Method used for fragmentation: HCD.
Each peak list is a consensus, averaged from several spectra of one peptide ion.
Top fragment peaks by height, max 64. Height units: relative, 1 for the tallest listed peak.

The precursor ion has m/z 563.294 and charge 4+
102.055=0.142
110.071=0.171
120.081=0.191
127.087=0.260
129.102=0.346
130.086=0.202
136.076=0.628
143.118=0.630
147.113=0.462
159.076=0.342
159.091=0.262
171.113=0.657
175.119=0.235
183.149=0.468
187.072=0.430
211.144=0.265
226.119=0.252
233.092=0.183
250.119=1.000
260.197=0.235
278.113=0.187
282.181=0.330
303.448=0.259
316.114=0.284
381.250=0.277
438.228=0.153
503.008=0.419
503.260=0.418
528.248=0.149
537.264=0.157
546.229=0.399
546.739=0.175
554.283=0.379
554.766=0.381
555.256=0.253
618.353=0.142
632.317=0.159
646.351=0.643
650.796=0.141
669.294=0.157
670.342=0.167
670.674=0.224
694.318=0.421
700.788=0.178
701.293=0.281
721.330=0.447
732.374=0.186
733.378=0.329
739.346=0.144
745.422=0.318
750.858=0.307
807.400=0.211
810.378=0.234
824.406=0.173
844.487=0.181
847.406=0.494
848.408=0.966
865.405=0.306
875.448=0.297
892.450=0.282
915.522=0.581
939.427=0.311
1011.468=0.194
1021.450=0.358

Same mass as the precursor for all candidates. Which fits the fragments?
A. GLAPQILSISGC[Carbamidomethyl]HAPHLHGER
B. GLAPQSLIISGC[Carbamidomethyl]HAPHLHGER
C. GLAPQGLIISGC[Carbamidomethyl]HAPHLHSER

C, peptide GLAPQGLIISGC[Carbamidomethyl]HAPHLHSER.

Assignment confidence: 0.99
Fragment matches:
175.119 y1
528.248 y4
875.448 y7
438.228 y7++
650.796 y11++
694.318 y12++
750.858 y13++
807.400 y14++
892.450 y16++
670.342 y18+++
503.008 y18++++
171.113 b2
143.118 a2
102.055 imm E
110.071 imm H
503.260 y18++++ iso1
670.674 y18+++ iso1